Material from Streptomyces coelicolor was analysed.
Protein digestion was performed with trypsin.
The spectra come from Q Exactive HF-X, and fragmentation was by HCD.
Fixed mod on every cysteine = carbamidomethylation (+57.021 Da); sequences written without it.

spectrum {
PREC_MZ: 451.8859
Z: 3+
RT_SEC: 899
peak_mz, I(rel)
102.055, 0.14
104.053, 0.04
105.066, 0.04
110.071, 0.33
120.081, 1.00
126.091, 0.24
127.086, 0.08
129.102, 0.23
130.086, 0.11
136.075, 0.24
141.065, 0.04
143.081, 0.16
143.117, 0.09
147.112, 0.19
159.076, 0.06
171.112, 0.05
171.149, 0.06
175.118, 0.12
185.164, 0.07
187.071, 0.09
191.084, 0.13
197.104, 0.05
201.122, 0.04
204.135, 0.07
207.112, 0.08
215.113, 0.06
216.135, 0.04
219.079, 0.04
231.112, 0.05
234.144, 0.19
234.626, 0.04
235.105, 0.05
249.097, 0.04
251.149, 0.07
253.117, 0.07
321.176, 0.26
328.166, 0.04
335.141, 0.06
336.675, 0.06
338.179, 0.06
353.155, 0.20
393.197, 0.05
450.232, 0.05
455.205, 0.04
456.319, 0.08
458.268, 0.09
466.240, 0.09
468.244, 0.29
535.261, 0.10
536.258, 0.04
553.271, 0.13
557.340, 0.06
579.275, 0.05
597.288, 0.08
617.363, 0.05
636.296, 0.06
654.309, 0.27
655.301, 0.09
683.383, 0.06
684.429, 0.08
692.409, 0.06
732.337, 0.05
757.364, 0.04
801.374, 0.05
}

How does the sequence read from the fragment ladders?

A precursor at m/z 451.8859 with charge 3+ means a neutral mass of 1352.636 Da.

Here is the y series, read from the C-terminus and starting from water plus a proton (19.018):
y1 147.112: +128.094 = K
y2 234.144: +87.032 = S
y3 321.176: +87.032 = S
y4 468.244: +147.068 = F
y5 597.288: +129.044 = E
y6 654.309: +57.021 = G
y7 801.374: +147.065 = F
From: last y ion; to: whole peptide (MH+); difference: 552.27 = a gap, left open

Stepping through the b ions from the N-terminus, beginning from a proton (1.007):
b? 353.155: +352.148 = a gap, left open
b? 466.240: +113.085 = L/I
b? 553.271: +87.031 = S
b? 757.364: +204.093 = perhaps F + G (order unknown)

Sequence with mass gaps: (352.148 Da)LSFGEFSSK. I and L are not distinguished.

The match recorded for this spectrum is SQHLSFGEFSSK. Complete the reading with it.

352.148: SQH, 352.150 by calculation
Total: 1352.636 Da calculated, 1352.636 Da from the precursor.

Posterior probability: 0.99
Fragment assignments: 102.055 is Imm-E | 110.071 is Imm-H | 120.081 is Imm-F | 129.102 is y1-H2O+ | 130.086 is y1-NH3+ | 147.112 is y1+ | 159.076 is int. GE-CO | 187.071 is int. GE | 201.122 is int. LS | 207.112 is int. SF-CO | 216.135 is y2-H2O+ | 234.144 is y2+ | 234.626 is y4++ | 235.105 is int. SF | 251.149 is int. HL | 321.176 is y3+ | 338.179 is int. HLS | 353.155 is b3+ | 450.232 is y4-H2O+ | 466.240 is b4+ | 468.244 is y4+ | 535.261 is b5-H2O+ | 553.271 is b5+ | 579.275 is y5-H2O+ | 597.288 is y5+ | 636.296 is y6-H2O+ | 654.309 is y6+ | 757.364 is b7+ | 801.374 is y7+